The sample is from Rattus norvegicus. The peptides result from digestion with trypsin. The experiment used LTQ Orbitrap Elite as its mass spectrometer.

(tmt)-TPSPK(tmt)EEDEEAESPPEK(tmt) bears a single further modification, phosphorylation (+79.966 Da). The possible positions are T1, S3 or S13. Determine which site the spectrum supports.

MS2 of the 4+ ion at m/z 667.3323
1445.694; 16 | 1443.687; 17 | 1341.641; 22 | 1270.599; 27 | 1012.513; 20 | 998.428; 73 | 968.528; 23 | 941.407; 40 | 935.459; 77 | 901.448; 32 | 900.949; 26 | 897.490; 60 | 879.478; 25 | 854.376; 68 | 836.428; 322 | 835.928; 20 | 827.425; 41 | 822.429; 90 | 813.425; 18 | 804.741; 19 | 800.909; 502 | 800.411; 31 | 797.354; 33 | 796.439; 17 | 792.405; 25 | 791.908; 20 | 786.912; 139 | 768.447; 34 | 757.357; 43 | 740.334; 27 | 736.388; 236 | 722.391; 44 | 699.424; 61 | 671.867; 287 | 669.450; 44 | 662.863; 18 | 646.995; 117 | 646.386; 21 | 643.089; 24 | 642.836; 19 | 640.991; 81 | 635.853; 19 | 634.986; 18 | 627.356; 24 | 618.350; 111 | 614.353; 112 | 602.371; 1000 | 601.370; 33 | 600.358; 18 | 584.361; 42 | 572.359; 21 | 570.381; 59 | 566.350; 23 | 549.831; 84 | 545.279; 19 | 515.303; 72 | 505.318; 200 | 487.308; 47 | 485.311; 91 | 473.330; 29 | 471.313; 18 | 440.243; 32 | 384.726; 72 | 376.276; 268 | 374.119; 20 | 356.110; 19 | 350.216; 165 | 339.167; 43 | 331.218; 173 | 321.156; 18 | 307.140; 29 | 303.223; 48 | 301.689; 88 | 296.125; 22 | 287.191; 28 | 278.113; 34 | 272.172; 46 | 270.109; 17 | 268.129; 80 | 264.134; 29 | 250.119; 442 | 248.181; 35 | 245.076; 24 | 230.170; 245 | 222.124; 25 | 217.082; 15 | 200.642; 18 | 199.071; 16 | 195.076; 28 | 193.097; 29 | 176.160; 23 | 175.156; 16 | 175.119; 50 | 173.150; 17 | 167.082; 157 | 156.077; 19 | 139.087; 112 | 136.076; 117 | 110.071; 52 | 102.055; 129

The site is S13: (tmt)-TPSPK(tmt)EEDEEAES(ph)PPEK(tmt). b8++ at 671.867, b10++ at 800.909 and b11++ at 836.428: consistent with S13, not with S3. Compatible with b8++ at 671.867, b10++ at 800.909 and b11++ at 836.428: S13. Not compatible: T1.

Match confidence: firm
Fragment ions:
y1: 376.276
y2: 505.318
y3: 602.371
y3++: 301.689
y4: 699.424
y4++: 350.216
b1: 331.218
b3: 515.303
b5++: 485.311
b6++: 549.831
b7++: 614.353
b8++: 671.867
b9++: 736.388
b10++: 800.909
b11++: 836.428
b12++: 900.949
y3-H2O: 584.361
y5-H3PO4: 768.447
y5-H3PO4++: 384.726
y6-H3PO4: 897.490
y7-H3PO4: 968.528
y10-H3PO4: 1341.641
b8-H2O++: 662.863
b10-H2O++: 791.908
b11-H2O++: 827.425
b13-H3PO4++: 935.459
a1: 303.223
a3: 487.308
p-H3PO4++++: 642.836
internal ED-CO: 217.082
internal ED: 245.076
internal EED-H2O: 356.110
internal EED: 374.119
Imm-E: 102.055
tag ion: 230.170
p-H3PO4++++ iso1: 643.089
b10-H2O++ iso1: 792.405
b12++ iso1: 901.448